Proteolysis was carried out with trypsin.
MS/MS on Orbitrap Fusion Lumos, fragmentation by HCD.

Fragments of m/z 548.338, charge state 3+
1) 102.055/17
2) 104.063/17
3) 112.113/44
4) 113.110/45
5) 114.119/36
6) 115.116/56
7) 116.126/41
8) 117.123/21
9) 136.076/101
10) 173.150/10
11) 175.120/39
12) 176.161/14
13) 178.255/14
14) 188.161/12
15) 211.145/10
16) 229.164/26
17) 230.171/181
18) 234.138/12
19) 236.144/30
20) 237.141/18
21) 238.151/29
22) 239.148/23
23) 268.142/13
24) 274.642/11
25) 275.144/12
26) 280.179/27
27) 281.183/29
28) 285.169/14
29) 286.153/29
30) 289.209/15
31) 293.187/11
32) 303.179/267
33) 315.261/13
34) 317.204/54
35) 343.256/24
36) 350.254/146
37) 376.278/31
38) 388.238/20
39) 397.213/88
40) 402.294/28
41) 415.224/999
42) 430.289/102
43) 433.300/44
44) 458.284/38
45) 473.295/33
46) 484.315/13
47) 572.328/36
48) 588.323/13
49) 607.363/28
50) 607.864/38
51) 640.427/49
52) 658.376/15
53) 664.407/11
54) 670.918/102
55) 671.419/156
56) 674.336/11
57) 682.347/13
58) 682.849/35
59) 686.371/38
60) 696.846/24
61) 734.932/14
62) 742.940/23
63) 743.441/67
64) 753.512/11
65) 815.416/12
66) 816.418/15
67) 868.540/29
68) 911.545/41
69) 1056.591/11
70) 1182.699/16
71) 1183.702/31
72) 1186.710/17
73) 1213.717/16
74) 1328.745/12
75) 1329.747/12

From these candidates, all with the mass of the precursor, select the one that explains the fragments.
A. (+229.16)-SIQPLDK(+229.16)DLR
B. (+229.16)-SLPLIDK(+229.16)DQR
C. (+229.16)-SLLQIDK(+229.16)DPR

B; (+229.16)-SLPLIDK(+229.16)DQR.

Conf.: 0.99
Labelled peaks: y1 = 175.120, intact tag = 230.171, y2-18 = 285.169, y2-17 = 286.153, a1 = 289.209, y2 = 303.179, b1 = 317.204, y4^2+ = 388.238, a2 = 402.294, b2 = 430.289, internal DK(+229.16)D = 588.323, y8^2+ = 607.363, y8^2+ iso1 = 607.864, b4 = 640.427, b8^2+ = 670.918, b8^2+ iso1 = 671.419, b5 = 753.512, b6 = 868.540, internal PLIDK(+229.16)D = 911.545, y8 = 1213.717